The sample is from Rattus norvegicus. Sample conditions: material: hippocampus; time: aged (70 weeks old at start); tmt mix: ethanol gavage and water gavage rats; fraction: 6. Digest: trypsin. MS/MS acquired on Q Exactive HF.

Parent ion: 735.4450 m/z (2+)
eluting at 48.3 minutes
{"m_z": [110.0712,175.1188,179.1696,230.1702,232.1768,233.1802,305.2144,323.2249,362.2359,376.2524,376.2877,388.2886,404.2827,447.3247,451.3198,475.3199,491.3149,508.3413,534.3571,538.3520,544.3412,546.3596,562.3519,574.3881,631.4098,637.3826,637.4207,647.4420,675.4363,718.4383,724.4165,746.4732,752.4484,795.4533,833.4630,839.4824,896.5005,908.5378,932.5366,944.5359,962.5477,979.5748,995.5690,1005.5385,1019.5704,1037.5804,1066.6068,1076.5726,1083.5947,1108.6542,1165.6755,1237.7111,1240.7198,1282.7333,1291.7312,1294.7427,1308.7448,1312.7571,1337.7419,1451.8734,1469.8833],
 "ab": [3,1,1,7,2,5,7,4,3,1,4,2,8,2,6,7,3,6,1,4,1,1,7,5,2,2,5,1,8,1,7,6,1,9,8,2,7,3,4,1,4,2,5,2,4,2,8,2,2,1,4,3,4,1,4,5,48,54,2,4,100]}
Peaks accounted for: 451.3198 -> y1 +K[TMTpro], 508.3413 -> y2 +G, 637.3826 -> y3 +E, 724.4165 -> y4 +S, 795.4533 -> y5 +A, 908.5378 -> y6 +I, 979.5748 -> y7 +A, 1066.6068 -> y8 +S, 404.2827 -> b1 +[TMTpro]-V, 491.3149 -> b2 +S, 562.3519 -> b3 +A, 675.4363 -> b4 +I, 746.4732 -> b5 +A, 962.5477 -> b7 +SE, 1019.5704 -> b8 +G, 544.3412 -> b3-H2O, 944.5359 -> b7-H2O, 376.2877 -> a1, 534.3571 -> a3, 647.4420 -> a4, 1469.8833 -> precursor, 305.2144 -> whole tag
Shortlist:
* [TMTpro]-VSAIASEGK[TMTpro] [very high]
PTMs: a TMTpro tag on the N-terminus and a TMTpro tag on K9 | Molecular formula: C52[13C]14H114N12[15N]4O20 | Bonds covered: 8 of 8 | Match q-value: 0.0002 | Precursor neutral mass: 1468.875 Da | Order not fixed by the main ion series: none